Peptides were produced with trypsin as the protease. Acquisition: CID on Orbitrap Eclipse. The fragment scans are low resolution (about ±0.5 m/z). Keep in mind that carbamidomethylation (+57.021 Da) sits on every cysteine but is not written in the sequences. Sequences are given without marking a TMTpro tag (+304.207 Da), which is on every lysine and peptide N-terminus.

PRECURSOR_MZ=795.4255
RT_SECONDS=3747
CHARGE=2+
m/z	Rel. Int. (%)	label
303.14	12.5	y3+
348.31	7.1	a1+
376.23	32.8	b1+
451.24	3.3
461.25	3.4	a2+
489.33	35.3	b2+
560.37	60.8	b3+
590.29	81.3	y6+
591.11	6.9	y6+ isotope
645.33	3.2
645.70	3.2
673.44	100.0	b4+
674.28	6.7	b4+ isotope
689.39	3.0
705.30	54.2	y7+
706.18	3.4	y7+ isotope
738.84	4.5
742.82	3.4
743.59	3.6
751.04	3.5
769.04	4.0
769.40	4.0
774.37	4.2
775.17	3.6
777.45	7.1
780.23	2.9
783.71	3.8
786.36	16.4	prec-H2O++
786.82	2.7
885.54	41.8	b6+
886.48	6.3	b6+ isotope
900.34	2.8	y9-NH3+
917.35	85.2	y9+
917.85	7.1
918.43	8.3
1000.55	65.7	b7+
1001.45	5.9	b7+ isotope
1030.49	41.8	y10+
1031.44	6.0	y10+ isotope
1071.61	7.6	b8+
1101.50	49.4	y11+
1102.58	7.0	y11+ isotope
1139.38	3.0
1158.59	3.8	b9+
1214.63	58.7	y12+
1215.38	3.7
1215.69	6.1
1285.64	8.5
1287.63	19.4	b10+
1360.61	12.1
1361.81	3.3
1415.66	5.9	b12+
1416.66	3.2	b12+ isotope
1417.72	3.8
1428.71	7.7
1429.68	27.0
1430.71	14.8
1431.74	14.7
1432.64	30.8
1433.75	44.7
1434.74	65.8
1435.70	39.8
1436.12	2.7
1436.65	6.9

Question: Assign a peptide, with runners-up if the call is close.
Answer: ALALPDDASEGAR (99%)

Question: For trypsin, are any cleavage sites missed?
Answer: Zero missed sites.

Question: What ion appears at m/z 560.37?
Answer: mz=560.37; ion=b3+; description=the first 3 residues (ALA), charge 1+